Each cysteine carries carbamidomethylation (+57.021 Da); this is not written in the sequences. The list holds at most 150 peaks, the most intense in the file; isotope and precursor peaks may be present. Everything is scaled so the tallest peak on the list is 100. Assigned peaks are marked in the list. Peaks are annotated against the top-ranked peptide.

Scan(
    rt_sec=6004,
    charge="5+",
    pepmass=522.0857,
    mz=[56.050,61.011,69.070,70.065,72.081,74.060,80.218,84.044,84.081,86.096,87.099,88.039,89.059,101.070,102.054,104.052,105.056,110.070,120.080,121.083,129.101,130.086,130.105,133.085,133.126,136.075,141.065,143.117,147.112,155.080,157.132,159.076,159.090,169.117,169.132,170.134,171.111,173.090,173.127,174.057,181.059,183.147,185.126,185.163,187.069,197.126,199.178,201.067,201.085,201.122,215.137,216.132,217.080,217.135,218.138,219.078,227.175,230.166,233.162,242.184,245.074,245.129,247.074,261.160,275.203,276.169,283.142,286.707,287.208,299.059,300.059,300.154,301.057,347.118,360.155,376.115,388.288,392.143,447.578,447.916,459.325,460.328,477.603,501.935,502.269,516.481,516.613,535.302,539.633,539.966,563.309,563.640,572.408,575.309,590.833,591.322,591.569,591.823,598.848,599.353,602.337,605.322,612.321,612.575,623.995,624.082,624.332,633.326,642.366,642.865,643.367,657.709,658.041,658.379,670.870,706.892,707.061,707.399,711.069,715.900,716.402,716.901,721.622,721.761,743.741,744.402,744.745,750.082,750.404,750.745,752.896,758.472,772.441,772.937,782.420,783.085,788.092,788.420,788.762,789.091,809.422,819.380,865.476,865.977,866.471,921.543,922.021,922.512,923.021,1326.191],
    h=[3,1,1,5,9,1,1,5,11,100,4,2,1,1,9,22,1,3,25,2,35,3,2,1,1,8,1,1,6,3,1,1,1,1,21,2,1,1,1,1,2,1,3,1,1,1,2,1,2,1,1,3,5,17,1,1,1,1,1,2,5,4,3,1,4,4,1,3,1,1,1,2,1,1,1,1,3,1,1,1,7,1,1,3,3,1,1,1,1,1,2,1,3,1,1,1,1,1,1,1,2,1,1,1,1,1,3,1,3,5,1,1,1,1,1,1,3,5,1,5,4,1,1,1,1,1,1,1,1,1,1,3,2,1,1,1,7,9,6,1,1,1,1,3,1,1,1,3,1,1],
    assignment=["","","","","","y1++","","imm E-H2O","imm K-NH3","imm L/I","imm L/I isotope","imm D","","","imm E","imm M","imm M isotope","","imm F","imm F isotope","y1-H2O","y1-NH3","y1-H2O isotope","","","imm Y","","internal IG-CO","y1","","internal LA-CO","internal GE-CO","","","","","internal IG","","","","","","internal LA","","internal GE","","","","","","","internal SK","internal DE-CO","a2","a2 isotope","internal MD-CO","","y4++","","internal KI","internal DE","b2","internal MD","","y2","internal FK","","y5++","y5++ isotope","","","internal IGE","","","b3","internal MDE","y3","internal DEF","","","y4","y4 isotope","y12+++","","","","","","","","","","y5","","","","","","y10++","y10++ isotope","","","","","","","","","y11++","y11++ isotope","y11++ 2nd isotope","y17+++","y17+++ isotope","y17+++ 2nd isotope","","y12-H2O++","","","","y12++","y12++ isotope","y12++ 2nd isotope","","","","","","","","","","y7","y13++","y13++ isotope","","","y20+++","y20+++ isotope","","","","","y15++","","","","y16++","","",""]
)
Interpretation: LMDEFKIGELFSKFYGELALKK (confidence 99%)
PTMs: none
Elemental formula: C124H192N26O33S
Intensity explained: 71%
Bonds covered: 15 of 21
Protein: DNA-dependent protein kinase catalytic subunit (PRKDC, P78527)
Measured neutral mass: 2605.392 Da
Stretches of unproven order: L1-M2, E4-F5, G8-E9, K13-Y15, G16-E17

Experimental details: The sample under study is from Homo sapiens. The sample: strain: U2OS; material: cells; method: SILAC labelling, Q Exactive. Peptides were generated by digestion with trypsin. MS2 fragmentation method: HCD.